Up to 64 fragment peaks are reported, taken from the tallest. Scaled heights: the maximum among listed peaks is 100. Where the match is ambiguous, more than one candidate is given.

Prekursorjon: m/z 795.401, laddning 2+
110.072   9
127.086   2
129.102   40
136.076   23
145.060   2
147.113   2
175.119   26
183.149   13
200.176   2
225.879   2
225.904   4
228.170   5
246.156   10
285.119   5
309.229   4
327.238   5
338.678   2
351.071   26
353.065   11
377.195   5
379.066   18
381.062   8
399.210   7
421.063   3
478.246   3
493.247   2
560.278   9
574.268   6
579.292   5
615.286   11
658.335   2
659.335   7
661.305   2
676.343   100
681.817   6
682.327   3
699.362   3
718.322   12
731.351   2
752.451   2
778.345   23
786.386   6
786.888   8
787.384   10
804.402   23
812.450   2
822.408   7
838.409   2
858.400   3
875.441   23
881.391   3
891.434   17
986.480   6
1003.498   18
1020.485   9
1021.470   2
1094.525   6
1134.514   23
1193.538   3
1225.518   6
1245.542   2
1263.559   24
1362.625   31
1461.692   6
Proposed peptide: KVVENEIYSESHR
Reliability: firm, 99%
Theoretical neutral mass: 1588.7845 Da | Bond coverage: 9 of 12 | From protein: RCC1-like G exchanging factor-like protein (RCC1L, Q96I51) | Position in protein: 209-221 | Taxon: Homo sapiens | Order taken from the database: N5-E6, S9-E10, S11-H12
Fragment matches: 110.072 is imm H | 136.076 is imm Y | 175.119 is y1 | 200.176 is a2 | 228.170 is b2 | 309.229 is b3-H2O | 327.238 is b3 | 399.210 is y3 | 615.286 is y5 | 681.817 is y11^2 | 699.362 is b6 | 731.351 is y12^2 | 778.345 is y6 | 786.386 is parent-H2O^2 | 786.888 is parent-NH3^2 | 787.384 is parent-NH3^2 13C | 812.450 is b7 | 891.434 is y7 | 1134.514 is y9 | 1245.542 is y10-H2O | 1263.559 is y10 | 1362.625 is y11 | 1461.692 is y12

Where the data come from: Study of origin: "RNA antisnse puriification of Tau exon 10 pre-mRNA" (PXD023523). The origin of the sample is Homo sapiens. Recorded for this sample: strain: SH-SY5Y; material: cells; genotype: stably expressing Tau minigene; treatment: Tau minigene pre-mRNA probe pull-down; extract: RNA antisense purification after UV crosslinking. Proteins were proteolysed with trypsin. Precursors were fragmented using HCD; instrument: Q Exactive HF.